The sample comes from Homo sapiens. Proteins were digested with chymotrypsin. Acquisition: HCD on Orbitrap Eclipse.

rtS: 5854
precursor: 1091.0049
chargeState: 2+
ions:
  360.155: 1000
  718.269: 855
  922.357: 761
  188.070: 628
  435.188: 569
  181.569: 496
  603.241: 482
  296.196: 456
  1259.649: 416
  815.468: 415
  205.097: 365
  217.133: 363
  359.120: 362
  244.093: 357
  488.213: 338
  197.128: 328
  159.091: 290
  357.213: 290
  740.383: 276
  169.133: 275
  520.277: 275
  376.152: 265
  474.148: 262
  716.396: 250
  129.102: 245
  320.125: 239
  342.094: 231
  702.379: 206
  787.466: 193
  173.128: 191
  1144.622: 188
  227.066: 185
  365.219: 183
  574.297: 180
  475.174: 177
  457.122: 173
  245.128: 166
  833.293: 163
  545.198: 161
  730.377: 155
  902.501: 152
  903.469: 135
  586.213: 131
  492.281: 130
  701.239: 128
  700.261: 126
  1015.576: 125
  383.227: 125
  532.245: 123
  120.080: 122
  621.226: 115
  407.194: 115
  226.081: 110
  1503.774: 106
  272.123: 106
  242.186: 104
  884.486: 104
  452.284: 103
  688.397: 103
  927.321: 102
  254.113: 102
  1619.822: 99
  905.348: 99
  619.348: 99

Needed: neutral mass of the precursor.
Result 2179.995 Da; calc: (m/z − 1.00728) × 2.

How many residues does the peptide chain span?
18 residues in total.

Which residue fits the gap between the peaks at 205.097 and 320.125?
Peak-to-peak difference 115.028; matches aspartate (D), residue mass 115.027.

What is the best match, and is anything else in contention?
IKDYPVVSIEDPFDQDDW
P(correct): 0.99

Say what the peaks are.
mz,ion
120.080,Imm-F
159.091,Imm-W
205.097,y1
242.186,b2
296.196,int. PVV
320.125,y2
357.213,b3
359.120,int. DQD
360.155,int. DPF
376.152,int. DYP
383.227,int. PVVS
407.194,int. KDY
474.148,int. DQDD
488.213,int. PFDQ
492.281,a4
520.277,b4
545.198,y4-H2O
603.241,int. PFDQD
716.396,b6
718.269,int. PFDQDD
787.466,a7
815.468,b7
884.486,b8-H2O
902.501,b8
922.357,y7
1015.576,b9
1144.622,b10
1259.649,b11
1503.774,b13

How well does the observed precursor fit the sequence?
Calculated m/z 1091.0048 implies an error of +0.1 ppm.

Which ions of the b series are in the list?
b2, b3, b4, b6, b7, b8, b9, b10, b11 and b13.

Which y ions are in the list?
y1, y2 and y7.